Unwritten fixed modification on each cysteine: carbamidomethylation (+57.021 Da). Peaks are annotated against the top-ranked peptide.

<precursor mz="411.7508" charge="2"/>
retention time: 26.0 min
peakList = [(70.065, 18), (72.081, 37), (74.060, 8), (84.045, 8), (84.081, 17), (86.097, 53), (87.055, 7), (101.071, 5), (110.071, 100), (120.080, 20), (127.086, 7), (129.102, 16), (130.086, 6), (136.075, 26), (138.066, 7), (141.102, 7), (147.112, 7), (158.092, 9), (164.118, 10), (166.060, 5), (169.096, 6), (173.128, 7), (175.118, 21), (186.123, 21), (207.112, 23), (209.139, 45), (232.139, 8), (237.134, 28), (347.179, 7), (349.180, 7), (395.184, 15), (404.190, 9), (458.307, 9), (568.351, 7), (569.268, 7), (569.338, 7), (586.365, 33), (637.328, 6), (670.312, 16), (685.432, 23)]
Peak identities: 72.081 (Imm-V), 84.045 (Imm-Q-NH3), 86.097 (Imm-L/I), 101.071 (Imm-Q), 110.071 (Imm-H), 158.092 (y(1)-NH3), 175.118 (y(1)), 209.139 (a(2)), 232.139 (y(2)), 237.134 (b(2)), 347.179 (b(3)-H2O), 458.307 (y(4)), 569.338 (y(5)-NH3), 586.365 (y(5)), 685.432 (y(6))
Possible identities:
1. HVQILGR (99%)
Modified residues: none
Molecular formula: C36H63N13O9
Mass error: -0.2 ppm
Cleavages seen: 5 of 6
From protein: CYFIP (MEDL_13095, A0A8S3QUP6)
Protein positions: 1088-1094
Observed mass: 821.487 Da
Residues the ladder does not order: none

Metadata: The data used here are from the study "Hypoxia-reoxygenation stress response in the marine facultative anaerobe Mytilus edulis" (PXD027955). The sample is from Mytilus edulis. Sample conditions: material: digestive gland mitochondria; extract: phosphoprotein enrichment; treatment: normoxic control. The protease here was trypsin. Instrument used: Q Exactive.